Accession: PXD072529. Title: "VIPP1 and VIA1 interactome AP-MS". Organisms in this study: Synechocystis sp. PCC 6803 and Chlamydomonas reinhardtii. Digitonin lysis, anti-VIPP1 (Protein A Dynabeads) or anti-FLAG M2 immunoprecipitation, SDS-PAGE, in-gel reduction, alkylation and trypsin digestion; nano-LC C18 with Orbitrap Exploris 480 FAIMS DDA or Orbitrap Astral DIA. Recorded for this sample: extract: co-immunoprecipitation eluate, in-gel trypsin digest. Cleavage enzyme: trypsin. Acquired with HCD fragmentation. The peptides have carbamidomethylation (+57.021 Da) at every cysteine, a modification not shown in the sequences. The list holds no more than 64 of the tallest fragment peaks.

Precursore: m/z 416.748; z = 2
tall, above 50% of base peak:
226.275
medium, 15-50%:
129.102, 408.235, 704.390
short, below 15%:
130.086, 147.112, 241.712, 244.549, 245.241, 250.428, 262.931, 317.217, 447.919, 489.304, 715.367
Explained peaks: 129.10 -> y1-H2O | 130.09 -> y1-NH3 | 147.11 -> y1 | 317.22 -> y3 | 408.24 -> prec-NH3^2 | 489.30 -> y5 | 704.39 -> y7
Proposed peptide: KNTTAGLK
Match probability: 98%
Monoisotopic mass: 831.4814 Da
Backbone bonds with an ion: 4 of 7
From protein: Photosystem I reaction center subunit psaK, chloroplastic (PSAK, P14225)
Protein positions: 59-66
Taxon: Chlamydomonas reinhardtii
Order not shown by the fragments: N2-T3, T4-A5, G6-L7